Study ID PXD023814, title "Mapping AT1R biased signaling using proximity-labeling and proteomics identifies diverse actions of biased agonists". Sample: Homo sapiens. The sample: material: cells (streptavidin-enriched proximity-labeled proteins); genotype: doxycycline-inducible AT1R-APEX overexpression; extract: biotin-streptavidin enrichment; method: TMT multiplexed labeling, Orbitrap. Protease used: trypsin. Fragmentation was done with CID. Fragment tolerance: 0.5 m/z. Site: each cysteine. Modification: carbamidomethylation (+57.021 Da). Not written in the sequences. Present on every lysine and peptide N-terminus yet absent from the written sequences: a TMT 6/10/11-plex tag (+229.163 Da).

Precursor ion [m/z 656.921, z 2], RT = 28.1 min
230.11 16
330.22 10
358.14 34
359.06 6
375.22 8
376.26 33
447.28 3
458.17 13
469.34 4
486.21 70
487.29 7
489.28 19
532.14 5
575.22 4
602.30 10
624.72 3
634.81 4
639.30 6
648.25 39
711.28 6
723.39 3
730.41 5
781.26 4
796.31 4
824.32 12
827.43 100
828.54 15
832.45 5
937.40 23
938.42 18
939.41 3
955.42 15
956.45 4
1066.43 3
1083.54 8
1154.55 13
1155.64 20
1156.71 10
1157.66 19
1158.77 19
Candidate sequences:
1) QQPQLLK: 0.99
Calculated mass: 1311.8280 Da
Bonds covered: 6 of 6
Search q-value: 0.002
From protein: Tyrosine-protein phosphatase non-receptor type 13 (PTPN13, Q12923)
Organism: Homo sapiens
Observed mass: 1311.827 Da
Annotated peaks:
330.22,a1+
358.14,b1+
376.26,y1+
458.17,a2+
486.21,b2+
487.29,b2+ isotope
489.28,y2+
602.30,y3+
648.25,precursor-H2O++
711.28,b4+
730.41,y4+
796.31,a5+
824.32,b5+
827.43,y5+
828.54,y5+ isotope
937.40,b6+
955.42,y6+
956.45,y6+ isotope